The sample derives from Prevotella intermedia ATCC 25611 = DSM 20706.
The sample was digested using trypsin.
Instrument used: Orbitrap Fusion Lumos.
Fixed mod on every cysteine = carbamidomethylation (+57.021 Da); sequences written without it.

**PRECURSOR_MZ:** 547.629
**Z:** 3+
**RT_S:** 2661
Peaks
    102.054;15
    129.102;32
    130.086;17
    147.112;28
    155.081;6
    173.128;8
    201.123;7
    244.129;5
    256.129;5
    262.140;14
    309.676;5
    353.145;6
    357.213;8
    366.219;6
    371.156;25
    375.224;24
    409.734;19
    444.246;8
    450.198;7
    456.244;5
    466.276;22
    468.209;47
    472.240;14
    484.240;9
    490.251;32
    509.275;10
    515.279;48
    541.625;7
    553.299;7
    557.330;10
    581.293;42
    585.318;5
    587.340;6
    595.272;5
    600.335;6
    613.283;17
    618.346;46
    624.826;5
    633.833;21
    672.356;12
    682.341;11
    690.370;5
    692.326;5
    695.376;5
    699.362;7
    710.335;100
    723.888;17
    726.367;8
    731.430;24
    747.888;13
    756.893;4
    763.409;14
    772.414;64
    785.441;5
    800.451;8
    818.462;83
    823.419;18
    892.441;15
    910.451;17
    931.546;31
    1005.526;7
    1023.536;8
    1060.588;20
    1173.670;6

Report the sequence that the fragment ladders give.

The precursor's neutral mass is 1639.865 Da, given m/z 547.629 and charge 3+.

The y series is read from the C-terminus and starts from water plus a proton (19.018):
y1 147.112: +128.094 = K
y2 262.140: +115.028 = D
y3 375.224: +113.084 = L/I
y4 490.251: +115.027 = D
y5 618.346: +128.095 = K
y6 731.430: +113.084 = L/I
y7 818.462: +87.032 = S
y8 931.546: +113.084 = L/I
y9 1060.588: +129.042 = E
y10 1173.670: +113.082 = L/I
End of the y ladder to MH+: 467.20 = a stretch of undetermined residues

Series: b; read from: N-terminus; start: a proton (1.007):
b 468.209: +467.202 = a stretch of undetermined residues
b 581.293: +113.084 = L/I
b 710.335: +129.042 = E
b 823.419: +113.084 = L/I
b 910.451: +87.032 = S
b 1023.536: +113.085 = L/I

Result: [467.202]LELSLKDLDK, incomplete where a mass is shown. I and L are not distinguished.

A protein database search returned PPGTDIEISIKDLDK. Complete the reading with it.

- PPGTD: calculated 467.202, observed 467.202
Calculated mass 1639.867 Da; observed 1639.865 Da.

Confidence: 0.99
Identified fragments:
ion	m/z
imm E	102.05
y1-H2O	129.10
y1-NH3	130.09
y1	147.11
internal PG	155.08
internal IS-CO	173.13
internal IS	201.12
y2-H2O	244.13
internal PGT	256.13
y2	262.14
y5++	309.68
y3-H2O	357.21
y6++	366.22
internal PGTD	371.16
y3	375.22
y7++	409.73
internal SIKD	444.25
b5-H2O	450.20
y8++	466.28
b5	468.21
y4-H2O	472.24
internal PGTDI	484.24
y4	490.25
y14+++	515.28
parent-H2O+++	541.63
a6	553.30
b6	581.29
y10++	587.34
y5-H2O	600.34
internal PGTDIE	613.28
y5	618.35
b12-H2O++	624.83
b12++	633.83
a7	682.34
b13++	690.37
b7-H2O	692.33
y12++	695.38
b7	710.34
y13++	723.89
y6	731.43
b14++	747.89
y14-H2O++	763.41
y14++	772.41
y7-H2O	800.45
y7	818.46
b8	823.42
b9-H2O	892.44
b9	910.45
y8	931.55
b10-H2O	1005.53
b10	1023.54
y9	1060.59
y10	1173.67